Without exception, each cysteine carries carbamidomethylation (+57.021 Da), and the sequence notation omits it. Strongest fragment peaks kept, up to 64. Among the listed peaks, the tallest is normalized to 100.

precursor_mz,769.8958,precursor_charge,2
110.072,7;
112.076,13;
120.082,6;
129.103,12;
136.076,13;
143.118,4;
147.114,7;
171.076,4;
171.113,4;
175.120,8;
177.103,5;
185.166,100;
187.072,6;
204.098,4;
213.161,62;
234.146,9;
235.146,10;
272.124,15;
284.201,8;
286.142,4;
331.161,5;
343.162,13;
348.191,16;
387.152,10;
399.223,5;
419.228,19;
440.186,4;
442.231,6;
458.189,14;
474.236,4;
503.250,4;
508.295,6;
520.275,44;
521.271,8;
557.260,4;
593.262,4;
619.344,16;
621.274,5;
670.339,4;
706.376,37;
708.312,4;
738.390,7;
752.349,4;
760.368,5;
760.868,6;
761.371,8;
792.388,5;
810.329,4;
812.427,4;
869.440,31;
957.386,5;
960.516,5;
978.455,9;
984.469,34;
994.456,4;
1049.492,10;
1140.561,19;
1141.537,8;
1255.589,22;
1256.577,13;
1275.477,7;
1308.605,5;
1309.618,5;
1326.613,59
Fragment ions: {"y1 +K": 147.11, "y2 +S": 234.15, "y3 +N": 348.19, "y4 +A": 419.23, "y5 +T": 520.28, "y6 +V": 619.34, "y7 +S": 706.38, "y8 +Y": 869.44, "y9 +D": 984.47, "y10 +K[+27.9949]": 1140.56, "y11 +D": 1255.59, "y12 +A": 1326.61, "b2 +IV": 213.16, "b3 +A": 284.20, "b4 +D": 399.22, "b6 +K[+27.9949]D": 670.34, "y1-H2O": 129.10, "y3-NH3": 331.16, "y5-NH3": 503.25, "y12-H2O": 1308.61, "a2": 185.17, "precursor-NH3 2+": 761.37, "int(VA-CO)": 143.12, "int(VA)": 171.11, "int(AD)": 187.07, "int(DK[+27.9949])": 272.12, "int(VAD)": 286.14, "int(ADK[+27.9949])": 343.16, "int(DK[+27.9949]D)": 387.15, "int(VADK[+27.9949])": 442.23, "int(ADK[+27.9949]D)": 458.19, "imm Y": 136.08, "y12-H2O iso1": 1309.62}
Top hit: IVADK[+27.9949]DYSVTANSK (fairly high, 90%)
Modified residues: formylation on K5
Molecular formula: C66H107N17O25
Mass error: +9.5 ppm
Share of listed intensity explained: 76%
Cleavages seen: 12 of 13
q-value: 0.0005
Protein's organism: Homo sapiens
Residues whose order the peaks leave open: I1-V2

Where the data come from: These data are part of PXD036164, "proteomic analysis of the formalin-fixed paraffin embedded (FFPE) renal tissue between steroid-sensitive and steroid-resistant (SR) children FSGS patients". The sample under study is from Homo sapiens. Experimental condition: material: kidney biopsy, formalin-fixed paraffin-embedded; clinical group: focal segmental glomerulosclerosis (children). Peptides were produced with trypsin as the protease. Instrument and fragmentation method: Q Exactive HF, HCD.